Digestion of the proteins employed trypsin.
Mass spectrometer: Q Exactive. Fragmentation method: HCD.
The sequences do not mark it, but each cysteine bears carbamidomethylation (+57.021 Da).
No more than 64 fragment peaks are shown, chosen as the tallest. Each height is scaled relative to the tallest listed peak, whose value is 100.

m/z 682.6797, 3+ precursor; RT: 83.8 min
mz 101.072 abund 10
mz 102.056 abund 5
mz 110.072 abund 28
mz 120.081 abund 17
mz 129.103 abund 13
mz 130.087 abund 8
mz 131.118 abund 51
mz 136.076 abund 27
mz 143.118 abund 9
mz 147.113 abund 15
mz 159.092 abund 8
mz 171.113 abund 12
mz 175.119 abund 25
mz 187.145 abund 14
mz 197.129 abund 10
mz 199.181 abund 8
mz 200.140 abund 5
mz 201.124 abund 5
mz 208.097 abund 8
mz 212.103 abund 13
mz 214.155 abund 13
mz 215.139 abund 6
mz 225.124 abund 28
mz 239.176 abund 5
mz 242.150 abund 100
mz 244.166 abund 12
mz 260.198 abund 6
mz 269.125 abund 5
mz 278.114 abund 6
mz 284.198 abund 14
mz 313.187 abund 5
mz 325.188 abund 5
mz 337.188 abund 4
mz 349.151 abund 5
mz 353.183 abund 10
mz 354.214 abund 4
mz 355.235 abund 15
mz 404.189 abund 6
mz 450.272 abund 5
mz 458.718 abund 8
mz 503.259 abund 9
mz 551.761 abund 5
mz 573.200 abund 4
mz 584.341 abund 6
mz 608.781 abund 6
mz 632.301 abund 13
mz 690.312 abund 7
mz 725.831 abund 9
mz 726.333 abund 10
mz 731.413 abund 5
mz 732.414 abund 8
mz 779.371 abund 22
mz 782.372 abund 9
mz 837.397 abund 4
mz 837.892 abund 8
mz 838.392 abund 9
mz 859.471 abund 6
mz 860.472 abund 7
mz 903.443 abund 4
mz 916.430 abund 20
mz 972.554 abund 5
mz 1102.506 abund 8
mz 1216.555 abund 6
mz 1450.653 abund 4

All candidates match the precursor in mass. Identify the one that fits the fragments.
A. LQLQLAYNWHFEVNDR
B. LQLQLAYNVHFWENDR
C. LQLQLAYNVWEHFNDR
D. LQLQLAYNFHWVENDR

A

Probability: 99%
Peak identities: b2 242.150, b2-NH3 225.124, immonium H 110.072, immonium Y 136.076, y1 175.119, y6 779.371, y7 916.430, immonium F 120.081, b3 355.235, a2 214.155, y5 632.301, immonium Q 101.072, y11^2+ isotope 726.333, y13-NH3^2+ isotope 838.392, y11^2+ 725.831, y4 503.259, y12^2+ 782.372, immonium W 159.092, y7^2+ 458.718, y13-NH3^2+ 837.892, y8 1102.506, y10^2+ 690.312, y9^2+ 608.781, y3 404.189, y9 1216.555, int(YN) 278.114, int(QLA) 313.187, immonium E 102.056, y8^2+ 551.761, int(AYN) 349.151, y11 1450.653, y13-H2O^2+ 837.397